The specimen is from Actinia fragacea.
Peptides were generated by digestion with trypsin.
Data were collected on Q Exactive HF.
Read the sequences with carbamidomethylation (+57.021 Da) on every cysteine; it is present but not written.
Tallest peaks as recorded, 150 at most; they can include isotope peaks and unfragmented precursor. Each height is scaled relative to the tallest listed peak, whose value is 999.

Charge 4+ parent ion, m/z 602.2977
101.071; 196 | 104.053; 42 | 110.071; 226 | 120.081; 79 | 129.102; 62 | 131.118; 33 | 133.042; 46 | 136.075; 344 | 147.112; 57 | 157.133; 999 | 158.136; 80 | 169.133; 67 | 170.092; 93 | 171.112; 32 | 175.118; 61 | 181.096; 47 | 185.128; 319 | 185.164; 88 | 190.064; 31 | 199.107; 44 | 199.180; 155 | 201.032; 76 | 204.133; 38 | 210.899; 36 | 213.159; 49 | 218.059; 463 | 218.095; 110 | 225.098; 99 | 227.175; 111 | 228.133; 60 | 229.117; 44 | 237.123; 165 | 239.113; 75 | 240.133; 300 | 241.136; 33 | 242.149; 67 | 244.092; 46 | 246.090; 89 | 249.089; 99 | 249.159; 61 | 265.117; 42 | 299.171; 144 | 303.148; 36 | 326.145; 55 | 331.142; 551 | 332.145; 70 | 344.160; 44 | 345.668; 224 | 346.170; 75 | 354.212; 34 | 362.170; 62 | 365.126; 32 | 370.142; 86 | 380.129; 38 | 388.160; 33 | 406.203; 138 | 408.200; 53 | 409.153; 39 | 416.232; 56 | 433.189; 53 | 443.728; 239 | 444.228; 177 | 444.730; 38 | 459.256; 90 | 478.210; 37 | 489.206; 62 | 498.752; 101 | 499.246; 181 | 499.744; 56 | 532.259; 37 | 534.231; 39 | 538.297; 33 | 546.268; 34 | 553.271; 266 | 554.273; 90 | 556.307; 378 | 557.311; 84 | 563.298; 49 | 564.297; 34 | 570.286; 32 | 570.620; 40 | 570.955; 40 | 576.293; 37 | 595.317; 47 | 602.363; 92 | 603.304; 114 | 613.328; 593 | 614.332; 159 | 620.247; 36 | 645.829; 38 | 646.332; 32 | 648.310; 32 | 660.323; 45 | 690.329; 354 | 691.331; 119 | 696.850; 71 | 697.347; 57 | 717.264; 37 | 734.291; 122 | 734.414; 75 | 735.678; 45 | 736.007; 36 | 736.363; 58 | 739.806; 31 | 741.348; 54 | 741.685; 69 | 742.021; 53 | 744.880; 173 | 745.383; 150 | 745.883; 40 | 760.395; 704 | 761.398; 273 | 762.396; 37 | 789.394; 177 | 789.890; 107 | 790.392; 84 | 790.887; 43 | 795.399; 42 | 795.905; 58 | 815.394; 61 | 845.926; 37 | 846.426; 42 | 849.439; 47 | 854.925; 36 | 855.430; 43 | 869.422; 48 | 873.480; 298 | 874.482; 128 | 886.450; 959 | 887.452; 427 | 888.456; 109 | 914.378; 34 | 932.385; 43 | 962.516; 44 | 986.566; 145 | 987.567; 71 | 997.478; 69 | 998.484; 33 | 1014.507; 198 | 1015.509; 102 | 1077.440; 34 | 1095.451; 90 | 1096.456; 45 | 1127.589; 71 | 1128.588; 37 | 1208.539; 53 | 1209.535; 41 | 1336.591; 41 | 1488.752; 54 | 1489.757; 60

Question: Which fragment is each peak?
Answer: 175.118 (y1), 406.203 (y4), 553.271 (y5), 690.329 (y6), 345.668 (y6^2), 789.394 (y7), 886.450 (y8), 443.728 (y8^2), 1014.507 (y9), 1127.589 (y10), 645.829 (y11^2), 1488.752 (y13), 744.880 (y13^2), 795.399 (y14^2), 576.293 (y15^3), 741.348 (y19^3), 185.128 (b2), 299.171 (b3), 869.422 (y8-NH3), 997.478 (y9-NH3), 498.752 (y9-H2O^2), 499.246 (y9-NH3^2), 736.363 (y13-NH3^2), 854.925 (y15-H2O^2), 157.133 (a2), 171.112 (int TP-CO), 181.096 (int TP-H2O), 199.107 (int TP), 218.095 (int NM-CO), 225.098 (int SH), 228.133 (int LN), 237.123 (int TY-CO), 239.113 (int HT), 242.149 (int IQ), 246.090 (int NM), 265.117 (int TY), 326.145 (int SHT), 344.160 (int PTY-H2O), 362.170 (int PTY), 388.160 (int YSH), 409.153 (int NMY), 489.206 (int YSHT), 101.071 (imm(Q)), 104.053 (imm(M)), 110.071 (imm(H)), 120.081 (imm(F)), 136.075 (imm(Y)), 158.136 (a2 isotope), 346.170 (y6^2 isotope), 444.228 (y8^2 isotope), 444.730 (y8^2 2nd isotope), 499.744 (y9-NH3^2 isotope), 554.273 (y5 isotope), 646.332 (y11^2 isotope), 691.331 (y6 isotope), 741.685 (y19^3 isotope), 742.021 (y19^3 2nd isotope), 745.383 (y13^2 isotope), 745.883 (y13^2 2nd isotope), 790.392 (y7 isotope), 795.905 (y14^2 isotope), 855.430 (y15-H2O^2 isotope), 887.452 (y8 isotope), 888.456 (y8 2nd isotope), 998.484 (y9-NH3 isotope), 1015.509 (y9 isotope), 1128.588 (y10 isotope), 1489.757 (y13 isotope)

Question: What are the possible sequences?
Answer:
- ALNMYSHTPTYIQPVHFGSSR - 99%

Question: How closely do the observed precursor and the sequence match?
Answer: Theory gives m/z 602.2969; the error is then +1.3 ppm.

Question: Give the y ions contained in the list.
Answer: y1, y4, y5, y6, y7, y8, y9, y10, y11, y13, y14, y15 and y19.

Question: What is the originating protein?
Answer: Uncharacterized protein LOC116288220 isoform X1 (LOC116288220, A0A6P8H5V5, Actinia tenebrosa), residues 98 to 118.

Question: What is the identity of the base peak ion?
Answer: m/z 157.133, ion a2, the first 2 residues (AL), charge 1+, minus CO.